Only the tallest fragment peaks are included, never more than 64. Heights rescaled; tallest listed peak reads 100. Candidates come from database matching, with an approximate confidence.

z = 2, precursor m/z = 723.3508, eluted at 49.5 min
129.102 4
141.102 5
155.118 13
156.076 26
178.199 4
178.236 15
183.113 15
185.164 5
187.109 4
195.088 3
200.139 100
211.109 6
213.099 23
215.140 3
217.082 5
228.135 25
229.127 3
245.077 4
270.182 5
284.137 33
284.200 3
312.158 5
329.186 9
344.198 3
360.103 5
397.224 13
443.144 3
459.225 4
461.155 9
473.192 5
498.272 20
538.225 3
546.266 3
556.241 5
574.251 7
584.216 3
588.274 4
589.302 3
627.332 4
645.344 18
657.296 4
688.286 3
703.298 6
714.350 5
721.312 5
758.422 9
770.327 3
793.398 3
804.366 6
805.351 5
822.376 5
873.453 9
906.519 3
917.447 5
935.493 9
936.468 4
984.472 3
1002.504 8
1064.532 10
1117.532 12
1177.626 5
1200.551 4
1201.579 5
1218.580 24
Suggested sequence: NLTDEDLFTIAGH 0.99
Molecular formula: C63H96N16O23 | Calculated mass: 1444.6834 Da | Share of listed intensity explained: 67% | Measured neutral mass: 1444.687 Da | Termini: one end was not made by the enzyme
Interpreted peaks:
129.102 4 n/a
141.102 5 n/a
155.118 13 n/a
156.076 26 y1
178.199 4 n/a
178.236 15 n/a
183.113 15 n/a
185.164 5 n/a
187.109 4 n/a
195.088 3 y2-H2O
200.139 100 a2
211.109 6 b2-NH3
213.099 23 y2
215.140 3 int LT
217.082 5 int TD
228.135 25 b2
229.127 3 n/a
245.077 4 n/a
270.182 5 n/a
284.137 33 y3
284.200 3 n/a
312.158 5 b3-NH3
329.186 9 b3
344.198 3 n/a
360.103 5 n/a
397.224 13 y4
443.144 3 n/a
459.225 4 n/a
461.155 9 int TDED
473.192 5 int DEDL
498.272 20 y5
538.225 3 n/a
546.266 3 n/a
556.241 5 b5-NH3
574.251 7 n/a
584.216 3 n/a
588.274 4 n/a
589.302 3 n/a
627.332 4 y6-H2O
645.344 18 y6
657.296 4 n/a
688.286 3 b6
703.298 6 n/a
714.350 5 precursor-H2O²⁺
721.312 5 n/a
758.422 9 y7
770.327 3 n/a
793.398 3 n/a
804.366 6 n/a
805.351 5 n/a
822.376 5 n/a
873.453 9 y8
906.519 3 n/a
917.447 5 n/a
935.493 9 n/a
936.468 4 n/a
984.472 3 y9-H2O
1002.504 8 y9
1064.532 10 n/a
1117.532 12 y10
1177.626 5 n/a
1200.551 4 y11-H2O
1201.579 5 n/a
1218.580 24 y11

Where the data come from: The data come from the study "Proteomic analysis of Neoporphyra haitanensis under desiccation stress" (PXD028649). Sample from Pyropia haitanensis. Recorded for this sample: material: thalli; treatment: desiccation to 5% relative water content. Proteolysis: trypsin. MS instrument: Orbitrap Fusion Lumos | fragmentation: HCD.